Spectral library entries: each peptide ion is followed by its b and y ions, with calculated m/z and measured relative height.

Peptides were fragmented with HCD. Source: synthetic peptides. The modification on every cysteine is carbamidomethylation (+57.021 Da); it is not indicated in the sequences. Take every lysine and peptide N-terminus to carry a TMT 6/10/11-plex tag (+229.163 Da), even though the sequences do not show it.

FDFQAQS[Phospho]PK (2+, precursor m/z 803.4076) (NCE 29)
• 376.28 : 8.0 "y1"
• 377.24 : 7.0 "b1"
• 473.33 : 100.0 "y2"
• 492.27 : 27.0 "b2"
• 639.33 : 8.0 "b3"
• 640.33 : 3.0 "y3"
• 767.39 : 14.0 "b4"
• 838.43 : 10.0 "b5"
• 839.42 : 4.0 "y5"
• 966.49 : 8.0 "b6"
• 967.48 : 2.0 "y6"

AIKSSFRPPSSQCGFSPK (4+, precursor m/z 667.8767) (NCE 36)
• 237.17 : 28.0 "y2++"
• 280.68 : 8.0 "y3++"
• 301.21 : 9.0 "b1"
• 376.28 : 32.0 "y1"
• 386.28 : 7.0 "b3++"
• 414.29 : 4.0 "b2"
• 416.93 : 4.0 "b7+++"
• 429.79 : 2.0 "b4++"
• 473.33 : 100.0 "y2"
• 510.64 : 2.0 "b10+++"
• 539.66 : 2.0 "b11+++"
• 546.84 : 5.0 "b6++"
• 560.36 : 41.0 "y3"
• 582.34 : 10.0 "b12+++"
• 624.90 : 6.0 "b7++"
• 635.69 : 14.0 "b13+++"
• 654.69 : 35.0 "b14+++"
• 703.72 : 22.0 "b15+++"
• 707.43 : 12.0 "y4"
• 710.86 : 9.0 "y11++"
• 732.73 : 30.0 "b16+++"
• 752.41 : 4.0 "y16+++"
• 764.45 : 24.0 "y5"
• 765.46 : 11.0 "b10++"
• 771.55 : 2.0 "b3"
• 790.10 : 8.0 "y17+++"
• 808.98 : 5.0 "b11++"
• 862.44 : 3.0 "y13++"
• 873.01 : 10.0 "b12++"
• 905.96 : 3.0 "y14++"
• 924.48 : 20.0 "y6"
• 949.48 : 6.0 "y15++"
• 953.02 : 5.0 "b13++"
• 981.54 : 25.0 "b14++"
• 1052.54 : 3.0 "y7"
• 1055.07 : 13.0 "b15++"
• 1098.59 : 18.0 "b16++"
• 1139.57 : 2.0 "y8"
• 1420.71 : 3.0 "y11"

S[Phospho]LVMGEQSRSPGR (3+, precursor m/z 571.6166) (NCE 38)
• 165.10 : 6.0 "y3++"
• 175.12 : 93.0 "y1"
• 232.14 : 8.0 "y2"
• 286.67 : 7.0 "y5++"
• 329.19 : 51.0 "y3"
• 330.18 : 8.0 "y6++"
• 394.21 : 100.0 "y7++"
• 397.17 : 36.0 "b1"
• 416.23 : 57.0 "y4"
• 487.24 : 28.0 "y9++"
• 552.76 : 54.0 "y10++"
• 602.30 : 36.0 "y11++"
• 609.32 : 69.0 "b3"
• 658.84 : 59.0 "y12++"
• 659.36 : 47.0 "y6"
• 740.36 : 34.0 "b4"
• 797.38 : 11.0 "b5"
• 926.43 : 10.0 "b6"

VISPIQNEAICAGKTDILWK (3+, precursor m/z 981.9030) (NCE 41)
• 329.24 : 100.0 "b1"
• 376.28 : 62.0 "y1"
• 442.32 : 64.0 "b2"
• 529.35 : 66.0 "b3"
• 562.36 : 40.0 "y2"
• 675.44 : 22.0 "y3"
• 709.94 : 4.0 "y8++"
• 739.49 : 25.0 "b5"
• 745.46 : 4.0 "y9++"
• 788.52 : 22.0 "y4"
• 825.48 : 9.0 "y10++"
• 867.55 : 13.0 "b6"
• 882.02 : 4.0 "y11++"
• 903.55 : 4.0 "y5"
• 917.54 : 8.0 "y12++"
• 981.59 : 14.0 "b7"
• 982.06 : 3.0 "y13++"
• 1004.60 : 9.0 "y6"
• 1078.59 : 6.0 "b16++"
• 1110.64 : 6.0 "b8"
• 1159.65 : 4.0 "y16++"

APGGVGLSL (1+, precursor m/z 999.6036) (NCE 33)
• 219.13 : 4.0 "y2"
• 301.21 : 100.0 "b1"
• 389.24 : 1.0 "y4"
• 398.26 : 6.0 "b2"
• 455.28 : 12.0 "b3"
• 488.31 : 2.0 "y5"
• 512.30 : 29.0 "b4"
• 545.33 : 2.0 "y6"
• 602.35 : 2.0 "y7"
• 611.37 : 32.0 "b5"
• 668.39 : 31.0 "b6"
• 699.40 : 87.0 "y8"
• 781.48 : 29.0 "b7"
• 868.51 : 16.0 "b8"

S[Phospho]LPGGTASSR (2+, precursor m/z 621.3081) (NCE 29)
• 175.12 : 43.0 "y1"
• 262.15 : 8.0 "y2"
• 349.18 : 6.0 "y3"
• 366.69 : 8.0 "y8++"
• 397.17 : 60.0 "b1"
• 420.22 : 6.0 "y4"
• 510.25 : 29.0 "b2"
• 578.29 : 6.0 "y6"
• 635.31 : 8.0 "y7"
• 664.33 : 3.0 "b4"
• 721.35 : 3.0 "b5"
• 732.36 : 100.0 "y8"
• 845.45 : 38.0 "y9"
• 893.43 : 3.0 "b7"
• 1067.50 : 2.0 "b9"

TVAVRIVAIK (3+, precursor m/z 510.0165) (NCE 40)
• 245.18 : 1.0 "y2++"
• 331.22 : 26.0 "b1"
• 376.28 : 90.0 "y1"
• 378.75 : 56.0 "b5++"
• 430.29 : 35.0 "b2"
• 435.29 : 6.0 "b6++"
• 464.83 : 4.0 "y6++"
• 484.83 : 10.0 "b7++"
• 489.36 : 62.0 "y2"
• 501.32 : 98.0 "b3"
• 514.36 : 3.0 "y7++"
• 520.34 : 21.0 "b8++"
• 549.88 : 12.0 "y8++"
• 560.40 : 100.0 "y3"
• 576.89 : 13.0 "b9++"
• 599.42 : 23.0 "y9++"
• 600.39 : 39.0 "b4"
• 659.47 : 62.0 "y4"
• 756.49 : 3.0 "b5"
• 772.55 : 33.0 "y5"
• 869.58 : 3.0 "b6"
• 928.65 : 1.0 "y6"
• 968.65 : 7.0 "b7"
• 1039.68 : 8.0 "b8"
• 1152.77 : 5.0 "b9"

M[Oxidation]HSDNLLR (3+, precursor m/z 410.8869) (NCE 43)
• 175.12 : 100.0 "y1"
• 257.64 : 6.8 "b2++"
• 288.20 : 46.6 "y2"
• 301.15 : 1.4 "b3++"
• 358.67 : 6.8 "b4++"
• 377.21 : 21.9 "b1"
• 401.29 : 26.0 "y3"
• 415.69 : 2.7 "b5++"
• 427.73 : 1.4 "y7++"
• 514.26 : 4.1 "b2"
• 515.33 : 54.8 "y4"
• 630.36 : 23.3 "y5"
• 717.39 : 21.9 "y6"

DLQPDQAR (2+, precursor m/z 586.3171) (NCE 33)
• 175.12 : 35.0 "y1"
• 246.16 : 2.0 "y2"
• 345.20 : 39.0 "b1"
• 374.21 : 100.0 "y3"
• 458.28 : 19.0 "b2"
• 683.39 : 2.0 "b4"
• 714.35 : 8.0 "y6"
• 798.42 : 67.0 "b5"
• 827.44 : 26.0 "y7"
• 926.48 : 9.0 "b6"
• 997.52 : 8.0 "b7"

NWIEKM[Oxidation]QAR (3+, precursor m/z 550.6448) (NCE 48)
• 175.12 : 100.0 "y1"
• 246.16 : 20.0 "y2"
• 344.21 : 98.0 "b1"
• 374.21 : 19.0 "y3"
• 530.29 : 51.0 "b2"
• 565.34 : 9.0 "b5++"
• 643.38 : 18.0 "b3"
• 772.42 : 15.0 "b4"
• 1276.71 : 3.0 "b6"

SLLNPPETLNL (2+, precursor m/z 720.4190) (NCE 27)
• 132.10 : 1.0 "y1"
• 246.14 : 17.0 "y2"
• 317.20 : 1.0 "b1"
• 359.23 : 3.0 "y3"
• 430.29 : 2.0 "b2"
• 460.28 : 2.0 "y4"
• 543.37 : 14.0 "b3"
• 657.41 : 100.0 "b4"
• 686.37 : 2.0 "y6"
• 754.47 : 7.0 "b5"
• 783.42 : 21.0 "y7"
• 980.56 : 9.0 "b7"
• 1081.61 : 9.0 "b8"
• 1194.69 : 8.0 "b9"

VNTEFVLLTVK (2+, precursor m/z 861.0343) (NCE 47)
• 329.24 : 89.0 "b1"
• 376.28 : 87.0 "y1"
• 443.28 : 61.0 "b2"
• 475.34 : 28.0 "y2"
• 544.33 : 33.0 "b3"
• 576.39 : 29.0 "y3"
• 673.37 : 100.0 "b4"
• 689.48 : 12.0 "y4"
• 802.56 : 7.0 "y5"
• 820.44 : 75.0 "b5"
• 919.51 : 35.0 "b6"
• 1032.59 : 12.0 "b7"
• 1048.70 : 1.0 "y7"
• 1145.68 : 2.0 "b8"

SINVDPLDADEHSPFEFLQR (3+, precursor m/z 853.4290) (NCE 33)
• 175.12 : 9.5 "y1"
• 303.18 : 3.2 "y2"
• 317.20 : 6.3 "b1"
• 416.26 : 4.8 "y3"
• 430.29 : 6.3 "b2"
• 544.33 : 12.7 "b3"
• 563.33 : 11.1 "y4"
• 580.80 : 11.1 "y9++"
• 643.40 : 14.3 "b4"
• 645.32 : 4.8 "y10++"
• 692.37 : 4.8 "y5"
• 702.83 : 1.6 "y11++"
• 738.35 : 9.5 "y12++"
• 758.42 : 100.0 "b5"
• 768.38 : 22.2 "b12++"
• 795.86 : 4.8 "y13++"
• 811.90 : 25.4 "b13++"
• 839.44 : 4.8 "y6"
• 855.48 : 1.6 "b6"
• 860.42 : 1.6 "b14++"
• 900.93 : 25.4 "y15++"
• 936.49 : 73.0 "y7"
• 958.44 : 1.6 "y16++"
• 968.56 : 4.8 "b7"
• 998.48 : 4.8 "b16++"
• 1023.53 : 41.3 "y8"
• 1083.59 : 12.7 "b8"
• 1154.63 : 1.6 "b9"
• 1160.58 : 9.5 "y9"
• 1269.65 : 9.5 "b10"
• 1289.63 : 3.2 "y10"
• 1398.69 : 12.7 "b11"
• 1404.65 : 3.2 "y11"